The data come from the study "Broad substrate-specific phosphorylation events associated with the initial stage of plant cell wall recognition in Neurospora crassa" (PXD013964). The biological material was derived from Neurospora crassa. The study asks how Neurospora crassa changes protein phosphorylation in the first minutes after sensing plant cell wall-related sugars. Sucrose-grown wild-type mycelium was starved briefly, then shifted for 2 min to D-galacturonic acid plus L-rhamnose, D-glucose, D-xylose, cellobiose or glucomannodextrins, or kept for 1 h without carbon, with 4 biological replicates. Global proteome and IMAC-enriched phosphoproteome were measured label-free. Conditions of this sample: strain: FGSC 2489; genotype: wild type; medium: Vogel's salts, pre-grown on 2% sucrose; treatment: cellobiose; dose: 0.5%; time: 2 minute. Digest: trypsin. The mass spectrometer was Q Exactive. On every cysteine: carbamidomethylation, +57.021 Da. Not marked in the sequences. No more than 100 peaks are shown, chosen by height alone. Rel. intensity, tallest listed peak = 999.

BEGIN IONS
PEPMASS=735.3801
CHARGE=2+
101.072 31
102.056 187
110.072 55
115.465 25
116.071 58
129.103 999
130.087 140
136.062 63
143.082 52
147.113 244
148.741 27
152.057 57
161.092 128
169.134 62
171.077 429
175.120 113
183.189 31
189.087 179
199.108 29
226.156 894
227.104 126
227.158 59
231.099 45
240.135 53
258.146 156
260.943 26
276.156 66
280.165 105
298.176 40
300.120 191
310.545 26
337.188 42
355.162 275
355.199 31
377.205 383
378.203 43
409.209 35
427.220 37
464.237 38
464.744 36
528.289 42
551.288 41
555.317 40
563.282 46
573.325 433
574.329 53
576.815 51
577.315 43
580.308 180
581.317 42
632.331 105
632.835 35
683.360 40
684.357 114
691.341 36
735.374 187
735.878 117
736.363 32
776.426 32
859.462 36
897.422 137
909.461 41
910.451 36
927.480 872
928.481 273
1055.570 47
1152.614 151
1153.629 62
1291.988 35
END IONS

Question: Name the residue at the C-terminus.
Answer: Lysine (K)

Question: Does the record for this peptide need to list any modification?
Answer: Negative.

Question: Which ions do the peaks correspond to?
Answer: 101.072 [immonium Q], 102.056 [immonium E], 129.103 [y1-18], 130.087 [y1-17], 147.113 [y1], 161.092 [a2], 171.077 [b2-18], 189.087 [b2], 199.108 [internal EP-28], 226.156 [internal PK], 227.104 [internal EP], 227.158 [internal PK M+1], 231.099 [internal TE], 258.146 [y2-18], 276.156 [y2], 280.165 [internal PVT-18], 298.176 [internal PVT], 300.120 [b3-18], 337.188 [internal EPK-18], 355.162 [internal PEQ], 355.199 [internal EPK], 377.205 [y3], 427.220 [internal PVTE], 464.237 [y8^2+], 528.289 [y9^2+], 555.317 [y5-18], 573.325 [y5], 574.329 [y5 M+1], 576.815 [y10^2+], 577.315 [y10^2+ M+1], 580.308 [internal PKPEQ], 632.331 [y11-18^2+], 632.835 [y11-18^2+ M+1], 683.360 [y6-18], 684.357 [y6-17], 735.374 [p^2+], 735.878 [p^2+ M+1], 897.422 [b8], 909.461 [y8-18], 910.451 [y8-17], 927.480 [y8], 928.481 [y8 M+1], 1055.570 [y9], 1152.614 [y10]

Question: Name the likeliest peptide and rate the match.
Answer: STEPKPEQPVTEK
Conf.: 99%
Alternative assignments: -